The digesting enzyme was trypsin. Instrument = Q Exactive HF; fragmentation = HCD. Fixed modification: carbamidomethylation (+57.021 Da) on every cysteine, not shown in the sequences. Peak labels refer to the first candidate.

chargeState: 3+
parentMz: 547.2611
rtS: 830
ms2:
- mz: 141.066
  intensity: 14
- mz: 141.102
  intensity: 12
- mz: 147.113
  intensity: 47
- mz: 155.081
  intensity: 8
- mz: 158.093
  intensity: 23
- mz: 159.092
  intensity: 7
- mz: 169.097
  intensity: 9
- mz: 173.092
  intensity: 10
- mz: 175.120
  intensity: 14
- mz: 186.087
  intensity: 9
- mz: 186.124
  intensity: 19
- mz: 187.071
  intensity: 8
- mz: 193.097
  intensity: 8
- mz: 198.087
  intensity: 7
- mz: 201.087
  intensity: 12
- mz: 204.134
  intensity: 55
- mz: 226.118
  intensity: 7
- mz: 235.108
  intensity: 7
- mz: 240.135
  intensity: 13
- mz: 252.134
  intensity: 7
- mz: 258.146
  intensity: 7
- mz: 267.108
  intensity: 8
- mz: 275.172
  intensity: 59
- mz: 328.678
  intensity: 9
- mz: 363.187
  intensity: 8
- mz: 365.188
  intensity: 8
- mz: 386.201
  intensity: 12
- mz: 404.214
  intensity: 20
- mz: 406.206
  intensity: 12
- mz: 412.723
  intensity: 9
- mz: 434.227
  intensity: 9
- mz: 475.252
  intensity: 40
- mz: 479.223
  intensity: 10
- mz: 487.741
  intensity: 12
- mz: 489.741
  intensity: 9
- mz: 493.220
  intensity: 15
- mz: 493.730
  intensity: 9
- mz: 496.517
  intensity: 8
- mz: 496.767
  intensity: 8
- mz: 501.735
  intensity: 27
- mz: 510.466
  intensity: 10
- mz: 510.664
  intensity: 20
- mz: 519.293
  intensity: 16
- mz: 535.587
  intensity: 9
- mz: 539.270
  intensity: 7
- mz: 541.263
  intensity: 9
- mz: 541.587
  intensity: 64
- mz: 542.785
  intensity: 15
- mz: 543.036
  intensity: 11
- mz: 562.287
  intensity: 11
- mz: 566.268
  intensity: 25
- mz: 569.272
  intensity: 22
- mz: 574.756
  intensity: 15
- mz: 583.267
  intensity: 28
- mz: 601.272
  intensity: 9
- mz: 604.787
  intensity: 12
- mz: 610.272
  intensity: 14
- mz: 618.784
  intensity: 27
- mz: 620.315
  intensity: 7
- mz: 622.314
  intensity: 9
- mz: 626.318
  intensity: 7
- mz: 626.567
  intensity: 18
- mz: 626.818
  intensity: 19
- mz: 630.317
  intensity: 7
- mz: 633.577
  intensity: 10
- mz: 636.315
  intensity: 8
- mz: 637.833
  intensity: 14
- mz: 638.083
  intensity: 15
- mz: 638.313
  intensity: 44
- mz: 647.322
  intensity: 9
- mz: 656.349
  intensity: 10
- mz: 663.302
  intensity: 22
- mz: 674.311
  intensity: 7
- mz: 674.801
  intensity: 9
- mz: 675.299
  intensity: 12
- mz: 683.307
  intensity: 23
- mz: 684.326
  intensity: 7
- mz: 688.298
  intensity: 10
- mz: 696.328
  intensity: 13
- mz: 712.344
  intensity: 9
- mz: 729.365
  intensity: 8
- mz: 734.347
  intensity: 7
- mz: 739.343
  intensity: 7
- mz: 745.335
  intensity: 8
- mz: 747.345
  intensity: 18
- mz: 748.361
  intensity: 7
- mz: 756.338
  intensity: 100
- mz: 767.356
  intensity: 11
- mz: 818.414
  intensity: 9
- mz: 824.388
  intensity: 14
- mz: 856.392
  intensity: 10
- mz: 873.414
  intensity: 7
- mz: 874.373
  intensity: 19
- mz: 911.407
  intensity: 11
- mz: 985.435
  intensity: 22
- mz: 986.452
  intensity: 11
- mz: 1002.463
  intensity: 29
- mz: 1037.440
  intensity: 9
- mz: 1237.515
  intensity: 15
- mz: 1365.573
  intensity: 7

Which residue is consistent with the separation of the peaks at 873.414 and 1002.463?
Delta = 129.049; match: glutamate (E) (residue mass 129.043).

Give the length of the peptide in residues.
It has 14 residues.

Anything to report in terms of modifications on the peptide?
No reportable modification.

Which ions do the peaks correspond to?
y1 +K = 147.11, y2 +G = 204.13, y3 +A = 275.17, y4 +E = 404.21, y5 +A = 475.25, y6 +Y = 638.31, y7 +E = 767.36, y9 +SG = 911.41, y12++ +REE = 663.30, y13++ +W = 756.34, b2++ +KW = 158.09, b5 +REE = 729.37, b5++ = 365.19, b7 +SG = 873.41, b8 +E = 1002.46, b8++ = 501.74, b9++ +Y = 583.27, b10++ +A = 618.78, b11++ +E = 683.31, y2-H2O = 186.12, y3-NH3 = 258.15, y4-H2O = 386.20, b5-NH3 = 712.34, b7-NH3 = 856.39, b8-NH3 = 985.44, b8-NH3++ = 493.22, b9-NH3++ = 574.76, b10-NH3++ = 610.27, precursor-H2O+++ = 541.26, precursor-NH3+++ = 541.59, internal AE-CO = 173.09, internal GE = 187.07, internal AE = 201.09, internal YA = 235.11, internal WREE = 601.27, Imm-W = 159.09

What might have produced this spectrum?
KWREESGEYAEAGK, almost certain, 99%

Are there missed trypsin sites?
The count is 2, after K1 and R3.

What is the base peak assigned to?
Identity of m/z 756.338: y13++ - the last 13 residues (WREESGEYAEAGK), charge 2+.